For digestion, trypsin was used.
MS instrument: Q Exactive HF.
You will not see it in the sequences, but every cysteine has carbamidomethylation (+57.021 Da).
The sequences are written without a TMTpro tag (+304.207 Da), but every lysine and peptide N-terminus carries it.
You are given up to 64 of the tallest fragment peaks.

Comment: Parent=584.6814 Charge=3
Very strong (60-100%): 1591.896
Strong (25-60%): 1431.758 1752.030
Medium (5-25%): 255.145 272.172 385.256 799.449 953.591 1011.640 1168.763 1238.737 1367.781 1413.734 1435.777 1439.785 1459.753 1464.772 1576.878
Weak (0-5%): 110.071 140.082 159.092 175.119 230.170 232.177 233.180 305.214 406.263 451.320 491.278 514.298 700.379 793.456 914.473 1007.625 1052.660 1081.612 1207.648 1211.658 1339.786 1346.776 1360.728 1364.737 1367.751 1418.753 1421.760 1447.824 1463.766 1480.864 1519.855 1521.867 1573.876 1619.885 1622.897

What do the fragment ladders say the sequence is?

The precursor at m/z 584.6814, charge 3+, has a neutral mass of 1751.022 Da.

y series, read from the C-terminus, starting from water plus a proton (19.018):
y1 175.119: +156.101 = R
y2 272.172: +97.053 = P
y3 385.256: +113.084 = L/I
y4 514.298: +129.042 = E
y5 700.379: +186.081 = W
y6 799.449: +99.070 = V
y7 914.473: +115.024 = D
y8 1346.776: +432.303 = K(+304.21)
Last y ion to MH+: 405.25 = T with the terminal +304.21

b fragments, read from the N-terminus, starting with one proton (1.007):
b1 406.263: +405.256 = T with the terminal +304.21
b3 953.591: +547.328 = possibly D + K(+304.21) (order not shown)
b4 1052.660: +99.069 = V
b5 1238.737: +186.077 = W
b6 1367.781: +129.044 = E
b7 1480.864: +113.083 = L/I
Step from the last b ion to MH+ less water: 253.16 = possibly P + R (order not shown)

It matches TKDVWEIPR, which is 1751.023 Da by calculation. Telling L from I takes more than these masses.

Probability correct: 99%
Labelled peaks:
imm. W	159.09
y1	175.12
y2-NH3	255.15
y2	272.17
whole tag	305.21
y3	385.26
b1	406.26
y4	514.30
y5	700.38
y6	799.45
y7	914.47
b3	953.59
b4	1052.66
b5	1238.74
a6	1339.79
y8	1346.78
b6	1367.78
b7	1480.86
precursor	1752.03